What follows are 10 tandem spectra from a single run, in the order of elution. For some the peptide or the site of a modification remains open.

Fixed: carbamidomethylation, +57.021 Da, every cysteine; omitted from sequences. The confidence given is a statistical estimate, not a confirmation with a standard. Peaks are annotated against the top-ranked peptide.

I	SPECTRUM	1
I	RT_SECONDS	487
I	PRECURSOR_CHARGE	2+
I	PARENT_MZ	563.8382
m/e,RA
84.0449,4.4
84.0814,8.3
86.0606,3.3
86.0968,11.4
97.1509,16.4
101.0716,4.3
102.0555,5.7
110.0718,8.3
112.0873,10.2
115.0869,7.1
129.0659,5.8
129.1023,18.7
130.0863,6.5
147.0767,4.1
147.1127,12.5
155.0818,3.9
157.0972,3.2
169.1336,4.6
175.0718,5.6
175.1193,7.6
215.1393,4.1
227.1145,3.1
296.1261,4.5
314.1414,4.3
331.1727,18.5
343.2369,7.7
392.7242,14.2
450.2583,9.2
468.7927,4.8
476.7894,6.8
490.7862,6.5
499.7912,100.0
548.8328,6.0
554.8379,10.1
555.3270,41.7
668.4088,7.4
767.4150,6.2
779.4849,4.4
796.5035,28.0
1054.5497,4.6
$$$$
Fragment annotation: 147.1127 y1 +K | 343.2369 y3 +PV | 796.5035 y7 | 175.0718 b2 +SS | 331.1727 b3 +R | 392.7242 b7^2 | 490.7862 b9^2 +PV | 129.1023 y1-18 | 130.0863 y1-17 | 779.4849 y7-17 | 767.4150 b7-17 | 147.0767 a2 | 554.8379 precursor-18^2 | 555.3270 precursor-17^2 | 84.0814 imm. K-17 | 86.0968 imm. L/I | 112.0873 imm. R-17
What it could be:
#1 SSRPSLRPVK [0.90]
PTMs: none
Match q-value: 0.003

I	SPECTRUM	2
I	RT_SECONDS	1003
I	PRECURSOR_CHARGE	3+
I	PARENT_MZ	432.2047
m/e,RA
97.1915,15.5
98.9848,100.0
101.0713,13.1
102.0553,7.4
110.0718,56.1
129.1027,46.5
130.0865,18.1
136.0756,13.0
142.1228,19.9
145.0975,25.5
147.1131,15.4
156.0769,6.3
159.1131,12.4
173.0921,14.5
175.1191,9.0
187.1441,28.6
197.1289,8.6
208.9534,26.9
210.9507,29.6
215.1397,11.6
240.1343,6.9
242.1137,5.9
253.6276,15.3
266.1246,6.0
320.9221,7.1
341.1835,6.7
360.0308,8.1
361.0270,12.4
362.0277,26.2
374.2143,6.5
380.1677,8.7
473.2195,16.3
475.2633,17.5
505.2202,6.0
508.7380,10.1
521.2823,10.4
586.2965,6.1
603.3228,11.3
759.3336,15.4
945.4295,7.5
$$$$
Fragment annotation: 147.1131 y1 +K | 505.2202 y9^2 | 215.1397 b2 +IT | 129.1027 y1-18 | 130.0865 y1-17 | 945.4295 y9-64 | 473.2195 y9-64^2 | 197.1289 b2-18 | 187.1441 a2 | 110.0718 imm. H
What it could be:
#1 ITASVM[Oxidation]HM[Oxidation]GGMK [0.40]
#2 ITASVMHM[Oxidation]GGM[Oxidation]K [0.30]
#3 ITASVM[Oxidation]HMGGM[Oxidation]K [0.15]
Positional isomers that this scan does not fully resolve.

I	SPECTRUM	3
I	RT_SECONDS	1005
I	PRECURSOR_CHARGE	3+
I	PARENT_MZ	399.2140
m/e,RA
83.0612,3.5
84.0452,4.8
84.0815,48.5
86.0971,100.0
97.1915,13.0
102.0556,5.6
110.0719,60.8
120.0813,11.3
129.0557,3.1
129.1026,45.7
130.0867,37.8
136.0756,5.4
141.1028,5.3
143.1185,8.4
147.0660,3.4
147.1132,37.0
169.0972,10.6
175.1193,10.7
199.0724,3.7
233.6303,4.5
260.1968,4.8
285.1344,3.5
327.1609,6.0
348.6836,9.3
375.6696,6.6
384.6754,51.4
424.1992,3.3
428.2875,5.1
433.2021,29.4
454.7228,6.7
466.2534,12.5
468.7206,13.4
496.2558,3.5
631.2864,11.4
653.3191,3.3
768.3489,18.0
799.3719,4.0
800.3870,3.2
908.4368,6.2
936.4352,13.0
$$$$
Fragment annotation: 147.1132 y1 +K | 260.1968 y2 +I | 428.2875 y4 +PA | 285.1344 b2 +HF | 653.3191 b5 +RPD | 327.1609 b5^2 | 768.3489 b6 +D | 384.6754 b6^2 | 433.2021 b7^2 +P | 936.4352 b8 +A | 468.7206 b8^2 | 129.1026 y1-18 | 130.0867 y1-17 | 375.6696 b6-18^2 | 424.1992 b7-18^2 | 908.4368 a8 | 141.1028 int(PA-28) | 169.0972 int(PA) | 84.0815 imm. K-17 | 86.0971 imm. L/I | 110.0719 imm. H | 120.0813 imm. F
What it could be:
#1 HFRPDDPAIK [0.99]
PTMs: none
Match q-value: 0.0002

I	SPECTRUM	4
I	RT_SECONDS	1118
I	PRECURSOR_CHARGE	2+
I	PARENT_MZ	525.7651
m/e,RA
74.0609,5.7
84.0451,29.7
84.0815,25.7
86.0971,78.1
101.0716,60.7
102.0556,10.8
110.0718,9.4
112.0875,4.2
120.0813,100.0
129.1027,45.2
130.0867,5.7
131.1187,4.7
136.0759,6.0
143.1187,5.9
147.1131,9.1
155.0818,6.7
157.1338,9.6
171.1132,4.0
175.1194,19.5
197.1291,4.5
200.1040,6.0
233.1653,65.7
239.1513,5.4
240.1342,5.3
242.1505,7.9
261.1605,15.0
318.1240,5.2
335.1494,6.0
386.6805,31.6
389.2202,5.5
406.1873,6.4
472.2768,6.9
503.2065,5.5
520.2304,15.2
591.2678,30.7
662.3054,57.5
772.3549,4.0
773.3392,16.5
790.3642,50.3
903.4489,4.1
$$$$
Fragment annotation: 175.1194 y1 +R | 335.1494 y2 +C | 406.1873 y3 +A | 520.2304 y4 +N | 591.2678 y5 +A | 662.3054 y6 +A | 790.3642 y7 +Q | 903.4489 y8 +L | 261.1605 b2 +FL | 389.2202 b3 +Q | 318.1240 y2-17 | 503.2065 y4-17 | 773.3392 y7-17 | 233.1653 a2 | 200.1040 int(QA) | 242.1505 int(LQ) | 84.0451 imm. Q-17 | 86.0971 imm. L/I | 101.0716 imm. Q | 112.0875 imm. R-17 | 120.0813 imm. F
What it could be:
#1 FLQAANACR [0.99]
PTMs: only the fixed ones
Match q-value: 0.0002

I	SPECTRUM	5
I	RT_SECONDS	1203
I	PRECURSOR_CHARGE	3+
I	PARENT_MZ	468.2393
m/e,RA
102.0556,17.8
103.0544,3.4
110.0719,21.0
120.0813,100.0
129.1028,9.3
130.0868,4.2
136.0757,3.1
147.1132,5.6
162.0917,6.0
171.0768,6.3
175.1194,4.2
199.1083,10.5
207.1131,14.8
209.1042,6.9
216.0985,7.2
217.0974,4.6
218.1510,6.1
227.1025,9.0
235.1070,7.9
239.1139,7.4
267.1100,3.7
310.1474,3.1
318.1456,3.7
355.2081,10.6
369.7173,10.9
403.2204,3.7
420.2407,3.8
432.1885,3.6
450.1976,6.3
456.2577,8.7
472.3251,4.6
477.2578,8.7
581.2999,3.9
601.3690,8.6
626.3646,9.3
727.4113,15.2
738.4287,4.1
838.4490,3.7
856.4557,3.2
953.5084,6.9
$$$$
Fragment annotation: 147.1132 y1 +K | 218.1510 y2 +A | 355.2081 y3 +H | 456.2577 y4 +T | 626.3646 y6 +GL | 727.4113 y7 +T | 856.4557 y8 +E | 953.5084 y9 +P | 477.2578 y9^2 | 235.1070 b2 +FS | 450.1976 b4 +TN | 129.1028 y1-18 | 130.0868 y1-17 | 838.4490 y8-18 | 217.0974 b2-18 | 318.1456 b3-18 | 432.1885 b4-18 | 207.1131 a2 | 199.1083 int(PE-28) | 209.1042 int(HA) | 216.0985 int(TN) | 227.1025 int(PE) | 239.1139 int(TH) | 102.0556 imm. E | 110.0719 imm. H | 120.0813 imm. F
What it could be:
#1 FSTNPETGLTHAK [0.99]
PTMs: none
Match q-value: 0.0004

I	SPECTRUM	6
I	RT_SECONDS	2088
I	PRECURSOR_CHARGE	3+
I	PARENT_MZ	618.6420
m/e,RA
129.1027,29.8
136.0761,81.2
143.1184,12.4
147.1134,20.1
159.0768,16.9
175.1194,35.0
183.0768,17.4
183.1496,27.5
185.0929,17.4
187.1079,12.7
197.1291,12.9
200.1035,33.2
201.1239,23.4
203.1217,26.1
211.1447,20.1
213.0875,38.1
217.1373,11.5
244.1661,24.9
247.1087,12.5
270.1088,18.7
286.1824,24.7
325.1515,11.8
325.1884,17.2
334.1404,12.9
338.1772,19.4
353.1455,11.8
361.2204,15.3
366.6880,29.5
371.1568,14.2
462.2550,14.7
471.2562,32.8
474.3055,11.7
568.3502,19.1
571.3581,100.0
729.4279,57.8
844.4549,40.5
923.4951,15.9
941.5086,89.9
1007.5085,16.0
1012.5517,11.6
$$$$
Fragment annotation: 175.1194 y1 +R | 361.2204 y3 +SV | 474.3055 y4 +I | 571.3581 y5 +P | 286.1824 y5^2 | 729.4279 y7 +GT | 844.4549 y8 +D | 941.5086 y9 +P | 471.2562 y9^2 | 1012.5517 y10 +A | 200.1035 b2 +AQ | 923.4951 y9-18 | 462.2550 y9-18^2 | 183.0768 b2-17 | 159.0768 int(GT) | 183.1496 int(PI-28) | 185.0929 int(PD-28) | 187.1079 int(SV) | 201.1239 int(IS) | 211.1447 int(PI) | 213.0875 int(PD) | 270.1088 int(PDG) | 371.1568 int(PDGT) | 136.0761 imm. Y
What it could be:
#1 AQGSFSYTAPDGTPISVR [0.99]
PTMs: none
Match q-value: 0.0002

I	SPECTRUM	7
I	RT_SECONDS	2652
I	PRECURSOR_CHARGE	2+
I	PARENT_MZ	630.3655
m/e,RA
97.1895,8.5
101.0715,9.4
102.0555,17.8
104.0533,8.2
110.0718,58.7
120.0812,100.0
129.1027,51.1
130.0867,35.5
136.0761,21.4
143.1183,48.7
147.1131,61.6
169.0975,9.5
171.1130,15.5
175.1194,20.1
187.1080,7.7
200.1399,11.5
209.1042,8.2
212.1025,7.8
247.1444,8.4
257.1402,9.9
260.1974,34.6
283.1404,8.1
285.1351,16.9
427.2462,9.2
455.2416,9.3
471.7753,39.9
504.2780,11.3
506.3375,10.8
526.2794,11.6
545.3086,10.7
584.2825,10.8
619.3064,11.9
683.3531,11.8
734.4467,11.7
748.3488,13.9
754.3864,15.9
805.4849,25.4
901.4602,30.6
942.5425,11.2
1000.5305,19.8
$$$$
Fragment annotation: 147.1131 y1 +K | 260.1974 y2 +I | 506.3375 y4 +FV | 734.4467 y6 +LD | 805.4849 y7 +A | 942.5425 y8 +H | 471.7753 y8^2 | 545.3086 y9^2 +F | 171.1130 b2 +GI | 455.2416 b4 +FH | 526.2794 b5 +A | 754.3864 b7 +LD | 901.4602 b8 +F | 1000.5305 b9 +V | 129.1027 y1-18 | 130.0867 y1-17 | 143.1183 a2 | 427.2462 a4 | 209.1042 int(HA) | 247.1444 int(FV) | 257.1402 int(FH-28) | 285.1351 int(FH) | 110.0718 imm. H | 120.0812 imm. F
What it could be:
#1 GIFHALDFVIK [0.99]
PTMs: none
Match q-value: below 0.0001

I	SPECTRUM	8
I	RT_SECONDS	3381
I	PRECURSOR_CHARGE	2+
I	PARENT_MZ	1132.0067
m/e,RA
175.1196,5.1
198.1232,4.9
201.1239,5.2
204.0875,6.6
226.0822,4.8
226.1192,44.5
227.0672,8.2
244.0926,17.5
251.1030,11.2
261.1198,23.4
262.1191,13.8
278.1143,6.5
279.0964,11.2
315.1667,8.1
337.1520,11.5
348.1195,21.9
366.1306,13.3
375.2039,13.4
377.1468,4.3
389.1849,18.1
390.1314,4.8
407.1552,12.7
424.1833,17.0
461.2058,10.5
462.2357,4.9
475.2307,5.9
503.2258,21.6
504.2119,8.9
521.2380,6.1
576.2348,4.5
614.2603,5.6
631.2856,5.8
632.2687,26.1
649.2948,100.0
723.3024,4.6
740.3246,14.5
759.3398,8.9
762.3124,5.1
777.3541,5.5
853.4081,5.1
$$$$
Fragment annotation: 261.1198 y2 +NQ | 424.1833 y3 +Y | 649.2948 y5 +PQ | 777.3541 y6 +Q | 279.0964 b2 +DY | 366.1306 b3 +S | 740.3246 b6 +INF | 853.4081 b7 +I | 244.0926 y2-17 | 407.1552 y3-17 | 632.2687 y5-17 | 348.1195 b3-18 | 461.2058 b4-18 | 576.2348 b5-17 | 723.3024 b6-17 | 251.1030 a2 | 198.1232 int(QP-28) | 201.1239 int(SI) | 226.1192 int(QP) | 262.1191 int(NF) | 278.1143 int(YN) | 315.1667 int(SIN) | 375.2039 int(INF) | 389.1849 int(PQY) | 462.2357 int(SINF) | 503.2258 int(PQYN)
What it could be:
#1 DYSINFIADENGFQPQYNQ [0.90]
PTMs: none
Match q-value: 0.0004

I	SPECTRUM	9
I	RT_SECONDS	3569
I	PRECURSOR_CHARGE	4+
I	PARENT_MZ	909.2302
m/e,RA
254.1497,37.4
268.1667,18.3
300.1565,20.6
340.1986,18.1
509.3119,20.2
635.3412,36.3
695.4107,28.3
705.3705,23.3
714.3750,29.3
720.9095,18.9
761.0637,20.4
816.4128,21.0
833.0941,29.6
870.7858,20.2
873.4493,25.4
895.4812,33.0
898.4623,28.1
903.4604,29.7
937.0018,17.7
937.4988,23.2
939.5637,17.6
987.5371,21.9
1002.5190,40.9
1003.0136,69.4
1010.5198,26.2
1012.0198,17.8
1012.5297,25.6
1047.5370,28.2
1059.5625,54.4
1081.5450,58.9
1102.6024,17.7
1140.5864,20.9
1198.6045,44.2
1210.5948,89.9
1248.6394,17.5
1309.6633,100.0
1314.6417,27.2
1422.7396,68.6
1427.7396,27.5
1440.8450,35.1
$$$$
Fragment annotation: 635.3412 y6 | 895.4812 y8 +FI | 1010.5198 y9 +D | 1081.5450 y10 +A | 1210.5948 y11 +E | 1309.6633 y12 +V | 1422.7396 y13 +L | 1012.0198 y19^2 | 1047.5370 y20^2 +A | 1314.6417 b13 | 1427.7396 b14 +L | 714.3750 b14^2 | 1003.0136 y19-18^2 | 254.1497 b3-18 | 705.3705 b14-18^2 | 1012.5297 b20-18^2 | 300.1565 int(IAD) | 340.1986 int(PNK) | 695.4107 int(PNKLEL)
What it could be:
#1 GTISSEGTPNKLELIADLSDGLLVEADFISESGKK [0.90]
PTMs: none
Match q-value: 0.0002

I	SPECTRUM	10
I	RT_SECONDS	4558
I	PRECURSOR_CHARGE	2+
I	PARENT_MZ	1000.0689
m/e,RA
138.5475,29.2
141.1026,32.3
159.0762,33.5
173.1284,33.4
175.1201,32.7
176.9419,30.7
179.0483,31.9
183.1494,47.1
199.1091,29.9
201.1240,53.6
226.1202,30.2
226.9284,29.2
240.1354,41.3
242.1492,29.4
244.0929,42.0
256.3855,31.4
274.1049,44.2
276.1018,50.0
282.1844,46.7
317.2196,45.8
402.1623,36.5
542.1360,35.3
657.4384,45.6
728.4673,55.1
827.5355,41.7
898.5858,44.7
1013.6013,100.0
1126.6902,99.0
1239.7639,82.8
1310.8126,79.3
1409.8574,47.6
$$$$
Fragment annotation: 317.2196 y3 +GIK | 657.4384 y6 +NIL | 728.4673 y7 +A | 827.5355 y8 +V | 898.5858 y9 +A | 1013.6013 y10 +D | 1126.6902 y11 +L | 1239.7639 y12 +L | 1310.8126 y13 +A | 1409.8574 y14 +V | 159.0762 b2 +SA | 274.1049 b3 +D | 402.1623 b5 +AG | 173.1284 int(TV-28) | 201.1240 int(TV) | 242.1492 int(AVA) | 244.0929 int(DAG)
What it could be:
#1 SADAGSTVALLDAVANILGIK [0.99]
PTMs: none
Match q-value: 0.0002

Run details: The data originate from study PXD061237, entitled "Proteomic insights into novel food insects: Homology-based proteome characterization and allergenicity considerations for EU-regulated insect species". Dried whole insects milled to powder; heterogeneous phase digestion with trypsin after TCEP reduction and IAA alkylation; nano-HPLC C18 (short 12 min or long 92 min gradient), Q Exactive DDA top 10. The sample: material: dried whole insect powder. Proteins were subjected to digestion with trypsin. The mass spectrometer used for acquisition was Q Exactive HF.